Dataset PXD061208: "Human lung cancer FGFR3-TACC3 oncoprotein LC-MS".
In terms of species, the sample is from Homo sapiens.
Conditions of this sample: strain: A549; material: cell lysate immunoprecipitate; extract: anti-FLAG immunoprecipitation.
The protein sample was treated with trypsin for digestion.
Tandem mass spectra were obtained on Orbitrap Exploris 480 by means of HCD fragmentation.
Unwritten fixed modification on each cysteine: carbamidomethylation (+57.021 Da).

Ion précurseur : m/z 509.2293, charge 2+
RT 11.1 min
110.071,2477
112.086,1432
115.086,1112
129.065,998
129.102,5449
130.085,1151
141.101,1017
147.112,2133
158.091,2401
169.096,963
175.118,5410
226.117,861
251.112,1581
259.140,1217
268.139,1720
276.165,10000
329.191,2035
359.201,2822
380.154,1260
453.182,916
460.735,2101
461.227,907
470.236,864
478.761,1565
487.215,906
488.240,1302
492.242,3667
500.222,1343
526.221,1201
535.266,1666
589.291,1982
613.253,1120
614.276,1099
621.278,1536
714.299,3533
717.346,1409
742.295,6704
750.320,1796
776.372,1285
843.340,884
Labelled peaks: 175.118 [y1] | 276.165 [y2] | 492.242 [y4] | 621.278 [y5] | 750.320 [y6] | 268.139 [b2] | 526.221 [b4] | 613.253 [b5] | 742.295 [b6] | 843.340 [b7] | 158.091 [y1-NH3] | 259.140 [y2-NH3] | 251.112 [b2-NH3] | 380.154 [b3-NH3] | 714.299 [a6] | 500.222 [p-H2O 2+] | 112.086 [R-NH3 immonium]
Hits:
#1 [-17.0265]-QREESETR [confident]
Modifications: cyclisation to pyroglutamate on the N-terminus; Theoretical neutral mass: 1016.4523 Da; Precursor mass error: -8.1 ppm; Explained intensity: 56%; Backbone bonds with an ion: 6 of 7; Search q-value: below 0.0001; Protein: Protein PRRC2C (PRRC2C, Q9Y520); Protein positions: 1238-1245; Precursor neutral mass: 1016.444 Da; Residues whose order the peaks leave open: Q1-R2